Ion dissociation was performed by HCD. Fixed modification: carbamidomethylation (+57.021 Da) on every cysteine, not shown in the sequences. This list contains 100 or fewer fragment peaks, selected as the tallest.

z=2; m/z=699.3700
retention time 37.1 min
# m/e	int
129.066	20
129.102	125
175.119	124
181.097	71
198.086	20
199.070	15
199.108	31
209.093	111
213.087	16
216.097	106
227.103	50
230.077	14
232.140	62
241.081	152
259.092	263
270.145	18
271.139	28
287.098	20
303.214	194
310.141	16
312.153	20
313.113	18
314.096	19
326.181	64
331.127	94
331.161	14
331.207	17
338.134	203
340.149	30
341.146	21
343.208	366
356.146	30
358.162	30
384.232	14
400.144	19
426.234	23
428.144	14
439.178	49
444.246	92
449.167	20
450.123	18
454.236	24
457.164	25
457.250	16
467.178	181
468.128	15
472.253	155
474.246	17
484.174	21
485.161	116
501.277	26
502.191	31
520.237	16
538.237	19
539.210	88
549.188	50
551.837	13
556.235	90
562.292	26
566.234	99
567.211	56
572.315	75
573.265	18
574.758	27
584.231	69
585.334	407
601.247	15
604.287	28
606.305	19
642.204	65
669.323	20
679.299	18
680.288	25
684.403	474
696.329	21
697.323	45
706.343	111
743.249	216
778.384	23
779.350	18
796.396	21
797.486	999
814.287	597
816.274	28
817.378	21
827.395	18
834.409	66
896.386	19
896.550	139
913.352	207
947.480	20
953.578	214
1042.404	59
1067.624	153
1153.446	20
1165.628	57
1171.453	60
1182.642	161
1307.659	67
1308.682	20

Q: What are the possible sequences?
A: TNDNGVLVLEPAR
Confidence in the match: near certain, 99%

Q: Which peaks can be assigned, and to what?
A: 175.12: y1 | 198.09: b2-H2O | 199.07: b2-NH3 | 199.11: internal EP-CO | 209.09: internal EP-H2O | 216.10: b2 | 227.10: internal EP | 230.08: internal ND | 271.14: internal NGV | 287.10: internal DNG | 313.11: b3-H2O | 314.10: b3-NH3 | 326.18: y3-NH3 | 331.13: b3 | 343.21: y3 | 428.14: b4-NH3 | 454.24: y4-H2O | 472.25: y4 | 484.17: b5-H2O | 485.16: b5-NH3 | 502.19: b5 | 573.27: a6 | 584.23: b6-NH3 | 585.33: y5 | 601.25: b6 | 684.40: y6 | 696.33: b7-H2O | 697.32: b7-NH3 | 797.49: y7 | 896.55: y8 | 953.58: y9 | 1067.62: y10 | 1165.63: y11-NH3 | 1182.64: y11

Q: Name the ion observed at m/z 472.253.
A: It is y4 at m/z 472.253: the last 4 residues (EPAR), charge 1+.